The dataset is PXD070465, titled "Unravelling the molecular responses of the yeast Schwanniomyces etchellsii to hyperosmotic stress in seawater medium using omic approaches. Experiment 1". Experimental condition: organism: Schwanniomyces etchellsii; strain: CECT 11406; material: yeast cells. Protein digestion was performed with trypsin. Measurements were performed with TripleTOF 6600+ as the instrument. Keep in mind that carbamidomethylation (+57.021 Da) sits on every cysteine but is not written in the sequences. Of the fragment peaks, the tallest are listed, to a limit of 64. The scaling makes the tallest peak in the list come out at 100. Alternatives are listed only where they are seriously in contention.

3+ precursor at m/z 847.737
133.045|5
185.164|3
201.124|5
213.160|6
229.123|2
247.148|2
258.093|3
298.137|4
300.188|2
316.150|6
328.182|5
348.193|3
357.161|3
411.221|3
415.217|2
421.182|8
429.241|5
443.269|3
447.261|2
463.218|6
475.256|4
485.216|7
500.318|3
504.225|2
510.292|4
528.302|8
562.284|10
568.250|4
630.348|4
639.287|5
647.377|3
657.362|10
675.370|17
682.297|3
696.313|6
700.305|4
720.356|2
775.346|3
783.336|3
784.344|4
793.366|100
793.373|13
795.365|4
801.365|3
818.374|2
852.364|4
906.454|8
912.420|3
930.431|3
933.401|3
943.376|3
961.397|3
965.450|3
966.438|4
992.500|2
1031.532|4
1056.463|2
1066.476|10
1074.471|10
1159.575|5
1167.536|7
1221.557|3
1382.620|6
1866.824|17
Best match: VLDSLFPCVQGGTTCIPGAFGCGK (99%)
Modifications: only the fixed ones; Formula: C110H173N29O34S3; Calculated mass: 2540.1862 Da; Intensity explained: 68%; Cleavages seen: 16 of 23; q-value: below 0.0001; Stretches of unproven order: P7-V9, G11-T13, G21-K24
Fragment annotation:
a2	185.164
internal SL	201.124
b2	213.160
internal LDS-H2O	298.137
a3	300.188
internal LDS	316.150
b3	328.182
internal SLF	348.193
internal PCV	357.161
b4	415.217
y4	421.182
internal DSLF	463.218
internal PCVQ	485.216
internal FPCV	504.225
b5-H2O	510.292
b5	528.302
y5	568.250
y6	639.287
a6	647.377
b6-H2O	657.362
b6	675.370
y7	696.313
y8	793.366
y9	906.454
b9	1031.532
y10	1066.476
b10	1159.575
y11	1167.536
y23^2+	1221.557
y14	1382.620
y18	1866.824